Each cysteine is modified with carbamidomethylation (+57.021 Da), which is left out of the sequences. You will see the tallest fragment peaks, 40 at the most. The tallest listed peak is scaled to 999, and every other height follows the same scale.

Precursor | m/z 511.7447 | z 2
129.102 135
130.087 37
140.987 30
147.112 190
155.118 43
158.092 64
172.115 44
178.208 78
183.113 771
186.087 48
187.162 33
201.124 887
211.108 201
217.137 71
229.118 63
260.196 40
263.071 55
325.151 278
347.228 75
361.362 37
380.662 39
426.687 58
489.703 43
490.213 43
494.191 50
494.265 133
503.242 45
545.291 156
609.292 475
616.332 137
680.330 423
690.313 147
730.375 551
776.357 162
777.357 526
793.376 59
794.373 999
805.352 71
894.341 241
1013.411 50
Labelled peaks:
mz,ion
147.112,y_1
260.196,y_2
347.228,y_3
494.265,y_4
609.292,y_5
680.330,y_6
794.373,y_7
229.118,b_2
129.102,y_1-18
130.087,y_1-17
545.291,y_5-64
616.332,y_6-64
730.375,y_7-64
776.357,y_7-18
211.108,b_2-18
325.151,b_3-18
201.124,a_2
158.092,int. NA-28
186.087,int. NA
263.071,int. DM[Oxidation]
First choice: EVNADM[Oxidation]SLK (confidence 0.99)
Modifications: oxidation on M6 | Elemental formula: C41H71N11O17S | Calculated mass: 1021.4750 Da | Cleavages seen: 7 of 8 | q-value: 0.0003 | From protein: Phosphoacetylglucosamine mutase (LOC113495499, A0A7E5VP73) | Observed mass: 1021.475 Da | Stretches of unproven order: E1-V2

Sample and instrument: The study covers Spodoptera frugiperda and Trichoplusia ni. Proteolysis: trypsin. Peaks come from MaxQuant's processed lists, in which most multiply charged fragments are given as 1+.